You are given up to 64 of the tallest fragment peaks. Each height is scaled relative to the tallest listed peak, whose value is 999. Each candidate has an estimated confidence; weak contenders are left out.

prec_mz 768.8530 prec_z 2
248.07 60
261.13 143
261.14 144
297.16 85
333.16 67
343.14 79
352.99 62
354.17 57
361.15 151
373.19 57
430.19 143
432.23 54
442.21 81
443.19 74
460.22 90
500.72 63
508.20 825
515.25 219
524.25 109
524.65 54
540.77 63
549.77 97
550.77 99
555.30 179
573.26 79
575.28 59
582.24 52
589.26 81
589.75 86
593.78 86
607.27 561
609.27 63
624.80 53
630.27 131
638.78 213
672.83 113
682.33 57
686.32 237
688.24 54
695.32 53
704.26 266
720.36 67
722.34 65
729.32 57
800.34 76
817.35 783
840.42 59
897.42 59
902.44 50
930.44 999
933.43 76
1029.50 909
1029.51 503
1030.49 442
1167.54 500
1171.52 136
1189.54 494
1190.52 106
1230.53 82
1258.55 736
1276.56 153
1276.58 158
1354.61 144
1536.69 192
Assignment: DKADNC[Carbamidomethyl]IIVC[Carbamidomethyl]SIE (99%)
Modifications: carbamidomethylation on C6 and carbamidomethylation on C10
Chemical formula: C62H105N17O24S2
Theoretical neutral mass: 1535.6960 Da
Bond coverage: 8 of 12
From protein: Carbamoyl phosphate synthase large chain (carB, Q9A4D6)
Position in protein: 223-235
Cleavage: one end was not made by the enzyme
Order not shown by the fragments: D1-D4, N5-C6
Identified fragments: 248.07 is C[Carbamidomethyl]S internal, 261.14 is y2, 297.16 is b3-H2O, 343.14 is C[Carbamidomethyl]SI-H2O internal, 361.15 is C[Carbamidomethyl]SI internal, 373.19 is IVC[Carbamidomethyl] internal, 430.19 is b4, 460.22 is IVC[Carbamidomethyl]S internal, 508.20 is y4, 515.25 is b9++, 589.26 is y5-H2O, 607.27 is y5, 630.27 is b11-NH3++, 638.78 is b11++, 686.32 is b12-H2O++, 695.32 is b12++, 704.26 is b6, 720.36 is y6, 817.35 is b7, 902.44 is a8, 930.44 is b8, 1029.50 is b9, 1171.52 is b10-H2O, 1189.54 is b10, 1258.55 is b11-H2O, 1276.56 is b11, 1536.69 is p

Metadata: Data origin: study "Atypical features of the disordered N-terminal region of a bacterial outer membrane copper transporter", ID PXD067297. Material from Caulobacter vibrioides NA1000 was analysed. The sample: strain: NA1000; medium: PYE. For digestion, trypsin was used. MS used: timsTOF Pro.